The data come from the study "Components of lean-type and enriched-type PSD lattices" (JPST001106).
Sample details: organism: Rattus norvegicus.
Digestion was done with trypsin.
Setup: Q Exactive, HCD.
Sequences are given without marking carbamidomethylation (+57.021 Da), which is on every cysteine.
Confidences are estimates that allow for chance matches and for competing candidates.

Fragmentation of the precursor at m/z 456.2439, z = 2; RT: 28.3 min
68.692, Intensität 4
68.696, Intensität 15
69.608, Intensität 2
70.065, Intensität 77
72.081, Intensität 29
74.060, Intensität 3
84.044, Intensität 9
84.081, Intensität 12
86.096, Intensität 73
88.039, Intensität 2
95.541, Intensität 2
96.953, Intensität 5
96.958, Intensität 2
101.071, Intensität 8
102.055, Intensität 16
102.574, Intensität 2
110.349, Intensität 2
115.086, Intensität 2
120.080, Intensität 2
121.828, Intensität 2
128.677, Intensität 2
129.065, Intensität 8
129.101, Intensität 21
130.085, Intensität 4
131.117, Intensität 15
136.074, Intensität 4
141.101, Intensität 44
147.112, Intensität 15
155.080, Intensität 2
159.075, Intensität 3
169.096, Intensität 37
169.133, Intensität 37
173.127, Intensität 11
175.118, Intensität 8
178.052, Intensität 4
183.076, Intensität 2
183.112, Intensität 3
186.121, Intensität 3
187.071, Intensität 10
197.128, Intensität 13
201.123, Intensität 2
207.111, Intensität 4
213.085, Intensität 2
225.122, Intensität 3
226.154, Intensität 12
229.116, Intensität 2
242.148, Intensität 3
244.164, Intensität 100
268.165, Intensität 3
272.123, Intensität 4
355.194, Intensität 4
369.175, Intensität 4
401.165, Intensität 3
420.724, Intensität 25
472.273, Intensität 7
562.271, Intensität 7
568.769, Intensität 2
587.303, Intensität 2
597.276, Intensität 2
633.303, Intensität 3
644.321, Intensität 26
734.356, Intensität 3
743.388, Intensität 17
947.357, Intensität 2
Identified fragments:
  70.065 imm(P)
  72.081 imm(V)
  84.044 imm(E-H2O)
  84.081 imm(K-NH3)
  88.039 imm(D)
  102.055 imm(E)
  129.101 y1-H2O
  130.085 y1-NH3
  141.101 a2
  147.112 y1
  169.096 b2
  169.133 internal-PV-CO
  197.128 internal-PV
  201.123 internal-VE-CO
  226.154 y2-H2O
  229.116 internal-VE
  244.164 y2
  268.165 b3
  272.123 internal-VGD
  355.194 y3-H2O
  369.175 internal-PVGD
  401.165 internal-GDVE
  420.724 y8 2+
  472.273 y4
  587.303 y5
  644.321 y6
  743.388 y7
Interpretation: APVGDVEPK - firm
Formula: C40H66N10O14
Monoisotopic mass: 910.4760 Da
Precursor mass error: -3.0 ppm
Backbone bonds with an ion: 7 of 8
Precursor neutral mass: 910.473 Da